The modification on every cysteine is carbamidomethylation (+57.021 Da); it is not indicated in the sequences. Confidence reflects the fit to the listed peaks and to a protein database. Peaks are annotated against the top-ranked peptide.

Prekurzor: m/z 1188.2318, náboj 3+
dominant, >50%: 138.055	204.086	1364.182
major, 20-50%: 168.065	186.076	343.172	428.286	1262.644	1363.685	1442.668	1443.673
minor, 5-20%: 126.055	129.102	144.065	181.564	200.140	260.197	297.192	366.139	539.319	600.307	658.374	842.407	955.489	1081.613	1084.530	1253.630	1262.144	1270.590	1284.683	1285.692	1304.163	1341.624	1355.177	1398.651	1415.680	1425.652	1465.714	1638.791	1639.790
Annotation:
m/z 138.055: HexNAc fragment oxonium
m/z 144.065: HexNAc fragment oxonium
m/z 168.065: HexNAc-2H2O oxonium
m/z 186.076: HexNAc-H2O oxonium
m/z 200.140: internal AK
m/z 204.086: HexNAc oxonium
m/z 260.197: y(2)
m/z 297.192: internal PAK
m/z 343.172: b(3)
m/z 366.139: HexHexNAc oxonium
m/z 428.286: y(4)
m/z 539.319: y(5)-18
m/z 600.307: b(6)
m/z 658.374: y(6)
m/z 842.407: b(8)
m/z 955.489: b(9)
m/z 1081.613: y(10)
m/z 1084.530: b(10)
m/z 1262.144: Y0^2
m/z 1270.590: b(12)
m/z 1341.624: b(13)
m/z 1363.685: Y1^2
m/z 1425.652: b(14)-17
m/z 1442.668: b(14)
m/z 1443.673: b(14)+i
m/z 1638.791: b(16)
m/z 1639.790: b(16)+i
Proposed sequence: RADGTVNQIEGEATPVNLTEPAKL, glycosylated (about 1038 Da of glycan, composition uncertain), taking the precursor as the M+1 isotope peak
How sure: 0.90
Could also be: none close

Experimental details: Sampled organism(s): Homo sapiens. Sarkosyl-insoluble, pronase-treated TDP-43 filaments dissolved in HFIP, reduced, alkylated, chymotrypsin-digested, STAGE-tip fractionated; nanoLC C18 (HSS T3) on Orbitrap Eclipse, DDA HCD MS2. Enzyme: chymotrypsin. Data were collected with HCD fragmentation on Orbitrap Eclipse.